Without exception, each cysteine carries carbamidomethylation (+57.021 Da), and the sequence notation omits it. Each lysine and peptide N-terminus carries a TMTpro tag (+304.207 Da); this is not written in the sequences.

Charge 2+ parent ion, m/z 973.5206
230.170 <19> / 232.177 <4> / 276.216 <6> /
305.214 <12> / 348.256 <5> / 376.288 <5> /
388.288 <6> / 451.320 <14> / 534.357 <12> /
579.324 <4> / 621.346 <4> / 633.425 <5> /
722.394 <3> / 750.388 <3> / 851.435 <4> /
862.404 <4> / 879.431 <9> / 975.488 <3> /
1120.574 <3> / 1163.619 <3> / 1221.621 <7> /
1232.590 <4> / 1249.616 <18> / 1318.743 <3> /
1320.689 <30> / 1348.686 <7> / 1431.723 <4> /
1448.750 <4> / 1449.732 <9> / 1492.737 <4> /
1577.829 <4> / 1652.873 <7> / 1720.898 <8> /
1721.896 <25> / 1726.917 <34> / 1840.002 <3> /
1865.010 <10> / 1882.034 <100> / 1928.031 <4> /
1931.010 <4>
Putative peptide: CREEIQEVM(+15.99)K
Match confidence: 99%
Lower-ranked matches: n/a
Modified residues: oxidation on M9 | Elemental formula: C69[13C]14H142N18[15N]4O26S2 | Calculated monoisotopic mass: 1945.0258 Da | Precursor error: +0.4 ppm | From protein: Ultra-long-chain fatty acid omega-hydroxylase (CYP4F22, Q6NT55) | Residues: 361-370 | Measured neutral mass: 1945.027 Da | Residues whose order the peaks leave open: C1-R2, I5-Q6
Ion assignments: 305.21: whole tag, 451.32: y1, 534.36: y2-CH4SO, 621.35: b2, 633.43: y3-CH4SO, 722.39: a3, 750.39: b3, 851.44: a4, 862.40: b4-NH3, 879.43: b4, 975.49: b5-NH3, 1120.57: b6, 1221.62: a7, 1232.59: b7-NH3, 1249.62: b7, 1320.69: a8, 1348.69: b8, 1431.72: b9-CH4SO

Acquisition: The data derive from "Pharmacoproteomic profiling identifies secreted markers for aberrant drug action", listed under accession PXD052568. The sample material stems from Homo sapiens. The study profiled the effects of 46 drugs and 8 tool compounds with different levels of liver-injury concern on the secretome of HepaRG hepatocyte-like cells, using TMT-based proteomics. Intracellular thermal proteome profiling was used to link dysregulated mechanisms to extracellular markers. Conditions of this sample: strain: HepaRG. For digestion, trypsin was used.